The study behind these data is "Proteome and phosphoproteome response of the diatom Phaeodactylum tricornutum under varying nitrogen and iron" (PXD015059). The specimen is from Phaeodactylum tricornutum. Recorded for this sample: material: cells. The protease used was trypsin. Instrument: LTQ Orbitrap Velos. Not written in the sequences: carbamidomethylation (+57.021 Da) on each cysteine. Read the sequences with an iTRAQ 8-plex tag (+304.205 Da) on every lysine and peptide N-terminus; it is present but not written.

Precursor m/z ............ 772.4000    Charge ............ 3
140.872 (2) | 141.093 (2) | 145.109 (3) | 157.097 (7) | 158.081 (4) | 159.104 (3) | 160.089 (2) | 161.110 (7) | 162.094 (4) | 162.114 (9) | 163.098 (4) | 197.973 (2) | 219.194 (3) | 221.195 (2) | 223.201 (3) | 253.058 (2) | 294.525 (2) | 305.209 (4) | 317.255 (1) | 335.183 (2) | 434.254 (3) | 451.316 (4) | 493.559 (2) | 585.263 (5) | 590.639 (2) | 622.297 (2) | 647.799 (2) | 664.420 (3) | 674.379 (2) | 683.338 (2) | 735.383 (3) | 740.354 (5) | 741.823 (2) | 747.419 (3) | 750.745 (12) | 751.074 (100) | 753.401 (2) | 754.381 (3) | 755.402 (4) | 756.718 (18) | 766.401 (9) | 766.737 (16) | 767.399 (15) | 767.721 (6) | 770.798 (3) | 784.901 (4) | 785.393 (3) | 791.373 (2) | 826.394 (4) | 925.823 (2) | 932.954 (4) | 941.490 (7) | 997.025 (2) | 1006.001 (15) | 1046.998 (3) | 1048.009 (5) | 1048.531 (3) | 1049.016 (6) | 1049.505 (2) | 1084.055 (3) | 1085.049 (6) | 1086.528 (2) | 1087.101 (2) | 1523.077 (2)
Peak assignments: 451.316: y1 +K; 664.420: y3 +NV; 784.901: y11 2+; 941.490: y14 2+ +LAE; 434.254: b1 +E; 747.419: b4 +LAE; 683.338: b9 2+; 740.354: b10 2+ +N; 826.394: b12 2+ +TA; 932.954: b14 2+ +NV; 751.074: precursor-CH4SO 3+; 766.401: precursor-H2O 3+; 766.737: precursor-NH3 3+; 305.209: cleaved tag
Top hit: ELAEM(ox)RDEANTANVK
Certainty: 0.90
Next best: n/a
Modified residues: oxidation on M5
Formula: C82[13C]14H163N27[15N]2O34S
Calculated mass: 2314.2048 Da
Precursor mass error: -11.5 ppm
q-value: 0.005